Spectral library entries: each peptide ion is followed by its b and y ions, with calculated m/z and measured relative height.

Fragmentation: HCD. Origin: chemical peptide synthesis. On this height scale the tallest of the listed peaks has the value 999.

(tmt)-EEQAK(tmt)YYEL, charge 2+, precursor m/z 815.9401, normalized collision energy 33
359.213;210 <b1>
488.255;180 <b2>
522.808;340 <b5^2>
604.340;470 <b6^2>
616.314;140 <b3>
685.871;529 <b7^2>
687.351;110 <b4>
750.393;999 <b8^2>
944.529;90 <y5>
1015.566;80 <y6>
1044.609;20 <b5>
1143.625;90 <y7>
1207.672;10 <b6>
1272.667;90 <y8>

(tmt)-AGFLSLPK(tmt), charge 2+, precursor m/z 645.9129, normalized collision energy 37
301.207;160 <b1>
358.229;130 <b2>
376.276;90 <y1>
473.328;999 <y2>
505.297;270 <b3>
586.413;100 <y3>
618.381;230 <b4>
673.445;190 <y4>
705.413;420 <b5>
786.529;90 <y5>
818.497;270 <b6>
933.597;40 <y6>
990.619;70 <y7>

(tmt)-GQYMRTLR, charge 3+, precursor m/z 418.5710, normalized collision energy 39
175.119;919 <y1>
273.180;40 <y4^2>
287.192;260 <b1>
288.203;180 <y2>
338.700;40 <y5^2>
389.251;390 <y3>
415.250;999 <b2>
420.231;90 <y6^2>
433.231;230 <b5^2>
483.755;120 <b6^2>
484.261;80 <y7^2>
540.297;150 <b7^2>
578.314;410 <b3>
709.354;90 <b4>

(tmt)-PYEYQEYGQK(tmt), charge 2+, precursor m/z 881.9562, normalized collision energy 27
376.276;689 <y1>
490.286;400 <b2>
504.334;170 <y2>
561.356;629 <y3>
619.329;999 <b3>
724.419;729 <y4>
782.392;370 <b4>
853.462;480 <y5>
910.451;460 <b5>
981.520;420 <y6>
1039.493;579 <b6>
1144.584;639 <y7>
1202.557;270 <b7>
1259.578;150 <b8>
1273.626;190 <y8>
1387.637;200 <b9>
1436.690;100 <y9>

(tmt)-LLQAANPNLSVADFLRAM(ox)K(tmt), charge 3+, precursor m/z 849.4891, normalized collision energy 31
343.254;856 <b1>
376.276;285 <y1>
456.338;571 <b2>
505.805;856 <y6^2>
584.397;571 <b3>
655.434;428 <b4>
726.471;428 <b5>
840.514;999 <b6>
853.977;428 <y13^2>
910.998;143 <y14^2>
946.517;285 <y15^2>
982.035;285 <y16^2>
1046.065;285 <y17^2>
1102.607;285 <y18^2>
1164.694;571 <b9>
1196.666;856 <y8>
1536.858;285 <b13>

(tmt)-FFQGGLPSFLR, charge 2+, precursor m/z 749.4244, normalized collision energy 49
175.119;999 <y1>
288.203;110 <y2>
377.239;779 <b1>
435.271;80 <y3>
522.303;40 <y4>
524.307;300 <b2>
619.356;160 <y5>
652.366;180 <b3>
709.387;220 <b4>
732.440;20 <y6>
766.409;579 <b5>
789.462;30 <y7>
846.483;80 <y8>
879.493;160 <b6>
974.542;30 <y9>
1063.577;20 <b8>
1121.610;40 <y10>

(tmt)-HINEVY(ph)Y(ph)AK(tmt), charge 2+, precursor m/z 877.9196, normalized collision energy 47
362.203;20 <b4^2>
367.229;999 <b1>
376.276;320 <y1>
447.313;170 <y2>
480.313;210 <b2>
594.356;170 <b3>
690.343;40 <y3>
723.399;200 <b4>
822.467;60 <b5>
1065.497;10 <b6>

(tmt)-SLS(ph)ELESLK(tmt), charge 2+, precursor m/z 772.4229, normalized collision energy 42
317.202;879 <b1>
376.276;999 <y1>
430.286;410 <b2>
489.360;320 <y2>
576.392;579 <y3>
705.434;270 <y4>
818.518;190 <y5>
947.561;100 <y6>

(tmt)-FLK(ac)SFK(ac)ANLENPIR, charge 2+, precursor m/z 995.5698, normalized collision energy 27
175.119;480 <y1>
377.239;769 <b1>
385.256;470 <y3>
490.323;709 <b2>
499.299;999 <y4>
625.361;60 <b8^2>
628.341;160 <y5>
660.428;959 <b3>
681.903;110 <b9^2>
741.425;110 <y6>
747.460;310 <b4>
855.468;270 <y7>
894.529;290 <b5>
926.505;460 <y8>
1064.634;350 <b6>
1096.611;280 <y9>
1135.671;220 <b7>
1243.679;230 <y10>
1330.711;649 <y11>
1362.798;120 <b9>
1491.841;360 <b10>
1605.884;180 <b11>
1613.901;310 <y13>
1816.021;70 <b13>

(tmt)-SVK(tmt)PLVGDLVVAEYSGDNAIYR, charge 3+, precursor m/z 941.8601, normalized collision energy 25
175.119;60 <y1>
338.182;80 <y2>
387.268;50 <b3^2>
451.266;60 <y3>
492.336;50 <b5^2>
541.871;150 <b6^2>
570.381;60 <b7^2>
627.895;480 <b8^2>
636.346;190 <y5>
684.437;410 <b9^2>
733.971;999 <b10^2>
783.505;899 <b11^2>
808.395;260 <y7>
819.024;440 <b12^2>
883.545;559 <b13^2>
895.427;280 <y8>
965.077;280 <b14^2>
1008.593;250 <b15^2>
1037.103;50 <b16^2>
1058.490;310 <y9>
1094.617;220 <b17^2>
1151.638;60 <b18^2>
1187.533;250 <y10>
1243.699;110 <b20^2>
1258.570;430 <y11>
1325.231;50 <b21^2>
1357.638;310 <y12>
1456.707;70 <y13>
1569.791;80 <y14>